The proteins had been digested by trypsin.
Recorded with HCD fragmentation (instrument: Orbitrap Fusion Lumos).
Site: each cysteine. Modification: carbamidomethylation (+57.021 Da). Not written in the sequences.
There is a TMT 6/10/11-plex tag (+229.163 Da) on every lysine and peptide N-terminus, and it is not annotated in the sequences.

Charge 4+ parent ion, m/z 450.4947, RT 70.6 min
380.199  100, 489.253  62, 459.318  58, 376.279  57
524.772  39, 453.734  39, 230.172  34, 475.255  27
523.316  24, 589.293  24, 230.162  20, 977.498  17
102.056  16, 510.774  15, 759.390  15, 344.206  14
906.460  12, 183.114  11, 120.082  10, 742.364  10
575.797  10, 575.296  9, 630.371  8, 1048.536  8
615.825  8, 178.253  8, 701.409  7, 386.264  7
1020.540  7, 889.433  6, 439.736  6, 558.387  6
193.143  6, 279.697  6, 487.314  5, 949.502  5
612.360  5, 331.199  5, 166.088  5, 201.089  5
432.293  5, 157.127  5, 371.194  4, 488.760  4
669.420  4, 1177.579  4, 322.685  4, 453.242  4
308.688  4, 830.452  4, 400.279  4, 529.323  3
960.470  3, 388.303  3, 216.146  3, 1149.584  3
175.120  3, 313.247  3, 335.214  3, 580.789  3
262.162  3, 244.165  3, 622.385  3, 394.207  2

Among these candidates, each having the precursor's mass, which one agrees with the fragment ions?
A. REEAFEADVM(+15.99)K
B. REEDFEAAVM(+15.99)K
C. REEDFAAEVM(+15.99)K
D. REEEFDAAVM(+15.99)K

Selected: C, REEDFAAEVM(+15.99)K.

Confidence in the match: firm
Interpreted peaks:
- 102.056: Imm-E
- 120.082: Imm-F
- 201.089: int(AE)
- 230.162: y2-CH4SO++
- 230.172: tag ion
- 262.162: y2++
- 322.685: b3++
- 371.194: b4-H2O++
- 376.279: y1+
- 380.199: b4++
- 453.734: b5++
- 459.318: y2-CH4SO+
- 489.253: b6++
- 523.316: y2+
- 524.772: b7++
- 558.387: y3-CH4SO+
- 589.293: b8++
- 622.385: y3+
- 742.364: b4-NH3+
- 759.390: b4+
- 889.433: b5-NH3+
- 906.460: b5+
- 949.502: a6+
- 960.470: b6-NH3+
- 977.498: b6+
- 1020.540: a7+
- 1048.536: b7+
- 1149.584: a8+
- 1177.579: b8+